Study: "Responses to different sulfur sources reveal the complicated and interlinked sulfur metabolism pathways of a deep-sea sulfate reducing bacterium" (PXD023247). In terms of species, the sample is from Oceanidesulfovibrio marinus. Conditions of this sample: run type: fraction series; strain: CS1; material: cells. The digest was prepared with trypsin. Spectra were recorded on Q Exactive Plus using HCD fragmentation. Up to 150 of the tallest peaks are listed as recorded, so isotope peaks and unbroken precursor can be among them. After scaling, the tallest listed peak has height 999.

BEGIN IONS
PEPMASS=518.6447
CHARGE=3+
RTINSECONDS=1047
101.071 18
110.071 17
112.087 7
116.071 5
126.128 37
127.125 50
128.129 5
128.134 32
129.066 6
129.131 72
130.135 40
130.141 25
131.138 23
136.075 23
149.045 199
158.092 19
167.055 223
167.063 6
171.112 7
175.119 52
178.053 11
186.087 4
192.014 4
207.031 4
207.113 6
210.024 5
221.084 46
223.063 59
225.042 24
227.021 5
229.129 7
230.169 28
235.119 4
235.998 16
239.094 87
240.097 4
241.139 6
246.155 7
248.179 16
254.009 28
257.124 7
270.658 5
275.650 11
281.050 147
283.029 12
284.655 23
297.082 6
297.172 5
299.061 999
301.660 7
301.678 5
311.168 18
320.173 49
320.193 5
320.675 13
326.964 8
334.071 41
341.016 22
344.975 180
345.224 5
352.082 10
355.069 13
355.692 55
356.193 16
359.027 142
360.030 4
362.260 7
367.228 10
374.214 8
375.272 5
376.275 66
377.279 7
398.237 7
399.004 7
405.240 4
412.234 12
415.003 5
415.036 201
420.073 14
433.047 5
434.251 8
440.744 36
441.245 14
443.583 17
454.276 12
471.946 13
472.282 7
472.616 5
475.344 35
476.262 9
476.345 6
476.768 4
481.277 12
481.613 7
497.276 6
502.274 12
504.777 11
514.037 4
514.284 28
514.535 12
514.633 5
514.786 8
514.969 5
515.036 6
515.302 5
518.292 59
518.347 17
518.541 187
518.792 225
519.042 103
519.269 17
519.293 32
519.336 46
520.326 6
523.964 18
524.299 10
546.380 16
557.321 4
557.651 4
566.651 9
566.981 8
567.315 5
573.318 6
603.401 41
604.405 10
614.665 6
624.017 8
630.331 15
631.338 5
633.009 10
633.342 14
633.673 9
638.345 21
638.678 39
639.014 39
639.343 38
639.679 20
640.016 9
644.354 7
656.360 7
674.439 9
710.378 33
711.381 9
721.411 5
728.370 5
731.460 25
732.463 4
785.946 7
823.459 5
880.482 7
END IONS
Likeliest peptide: [TMT6plex]-HNSAALGAGAVK[TMT6plex]
Estimated confidence: 90%
Modified residues: a TMT 6/10/11-plex tag on the N-terminus and a TMT 6/10/11-plex tag on K12 | Theoretical neutral mass: 1552.9091 Da | Mass error: +2.0 ppm | Explained intensity: 18% | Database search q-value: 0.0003 | Observed mass: 1552.912 Da | Order taken from the database: none
Ion assignments: 376.275 y1, 475.344 y2, 546.380 y3, 603.401 y4, 674.439 y5, 731.460 y6, 367.228 b1, 241.139 b2^2+, 284.655 b3^2+, 320.173 b4^2+, 710.378 b5, 355.692 b5^2+, 823.459 b6, 412.234 b6^2+, 880.482 b7, 440.744 b7^2+, 476.262 b8^2+, 504.777 b9^2+, 275.650 b3-H2O^2+, 311.168 b4-H2O^2+, 110.071 H immonium, 230.169 whole tag, 126.128 reporter, 127.125 reporter, 128.129 reporter, 128.134 reporter, 129.131 reporter, 130.135 reporter, 130.141 reporter, 131.138 reporter, 320.675 b4^2+ iso1, 356.193 b5^2+ iso1, 377.279 y1 iso1, 441.245 b7^2+ iso1, 476.345 y2 iso1, 476.768 b8^2+ iso1, 604.405 y4 iso1, 711.381 b5 iso1, 732.463 y6 iso1